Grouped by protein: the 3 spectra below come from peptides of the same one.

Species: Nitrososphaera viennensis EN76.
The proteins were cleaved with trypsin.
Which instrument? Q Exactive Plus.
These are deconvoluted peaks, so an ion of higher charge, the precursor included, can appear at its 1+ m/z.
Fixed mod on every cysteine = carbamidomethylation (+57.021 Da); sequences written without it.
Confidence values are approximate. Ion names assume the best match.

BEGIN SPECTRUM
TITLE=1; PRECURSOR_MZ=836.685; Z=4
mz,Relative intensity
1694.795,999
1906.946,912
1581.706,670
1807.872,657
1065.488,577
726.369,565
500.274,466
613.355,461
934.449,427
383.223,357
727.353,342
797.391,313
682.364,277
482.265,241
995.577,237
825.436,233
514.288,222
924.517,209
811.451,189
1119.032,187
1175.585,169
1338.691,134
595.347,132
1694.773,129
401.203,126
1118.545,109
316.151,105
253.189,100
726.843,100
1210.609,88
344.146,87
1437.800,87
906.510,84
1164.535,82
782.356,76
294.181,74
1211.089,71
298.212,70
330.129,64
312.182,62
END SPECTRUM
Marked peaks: 312.182: y2 +HR | 682.364: y6 | 797.391: y7 +D | 934.449: y8 +H | 1065.488: y9 +M | 726.843: y13++ | 1581.706: y14 +E | 1694.795: y15 +L | 1807.872: y16 +I | 1906.946: y17 +V | 1118.545: y20++ +DDV | 1210.609: y22++ +AI | 298.212: b3 +LAI | 514.288: b5 +SE | 613.355: b6 +V | 811.451: b8 +PT | 995.577: b10 +LA | 1437.800: b14 | 782.356: y14-H2O++ | 595.347: b6-H2O | 316.151: int SEV | 330.129: int DDV | 344.146: int IDD | 401.203: int AISE
Putative IDs:
1. LAISEVPTLAIDDVVILENSSVMHDEAVAHR - 0.99

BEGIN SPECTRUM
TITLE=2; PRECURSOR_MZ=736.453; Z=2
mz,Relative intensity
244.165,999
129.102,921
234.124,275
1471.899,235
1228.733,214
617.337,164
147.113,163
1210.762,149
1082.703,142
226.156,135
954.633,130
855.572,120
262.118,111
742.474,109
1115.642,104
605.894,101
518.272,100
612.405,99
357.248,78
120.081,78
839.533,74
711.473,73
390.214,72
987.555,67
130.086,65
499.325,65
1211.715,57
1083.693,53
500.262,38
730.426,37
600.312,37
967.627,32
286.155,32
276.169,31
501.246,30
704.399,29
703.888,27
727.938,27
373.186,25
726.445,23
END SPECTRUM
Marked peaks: 147.113: y1 +K | 244.165: y2 +P | 357.248: y3 +I | 742.474: y7 | 855.572: y8 +I | 954.633: y9 +V | 1082.703: y10 +Q | 605.894: y11++ +K | 262.118: b2 +NF | 390.214: b3 +K | 518.272: b4 +Q | 617.337: b5 +V | 730.426: b6 +I | 987.555: b9 +GSL | 1115.642: b10 +K | 1228.733: b11 +I | 129.102: y1-H2O | 130.086: y1-NH3 | 226.156: y2-H2O | 373.186: b3-NH3 | 500.262: b4-H2O | 501.246: b4-NH3 | 600.312: b5-NH3 | 1211.715: b11-NH3 | 234.124: a2 | 727.938: precursor-NH3++ | 1471.899: precursor | 276.169: int FK | 120.081: imm. F
Putative IDs:
1. NFKQVIGSLKIPK - 0.99

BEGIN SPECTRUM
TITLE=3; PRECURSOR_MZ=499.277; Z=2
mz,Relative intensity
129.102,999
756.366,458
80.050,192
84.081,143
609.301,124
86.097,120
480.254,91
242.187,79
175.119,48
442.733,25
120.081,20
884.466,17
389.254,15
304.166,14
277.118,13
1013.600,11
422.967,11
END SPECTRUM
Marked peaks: 175.119: y1 +R | 480.254: y4 +AYA | 609.301: y5 +E | 756.366: y6 +F | 884.466: y7 +K | 442.733: y7++ | 242.187: b2 +LK | 389.254: b3 +F | 277.118: int FE | 84.081: imm. K-NH3 | 86.097: imm. L/I | 120.081: imm. F
Putative IDs:
1. LKFEAYAR - 0.99

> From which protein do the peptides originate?
DNA-directed RNA polymerase subunit Rpo3 (rpoD, A0A060HFP5).

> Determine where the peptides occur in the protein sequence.
LAISEVPTLAIDDVVILENSSVMHDEAVAHR (34-64), LKFEAYAR (141-148), NFKQVIGSLKIPK (204-216).

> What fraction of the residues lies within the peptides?
Sequence coverage: 52/218 residues, 24%.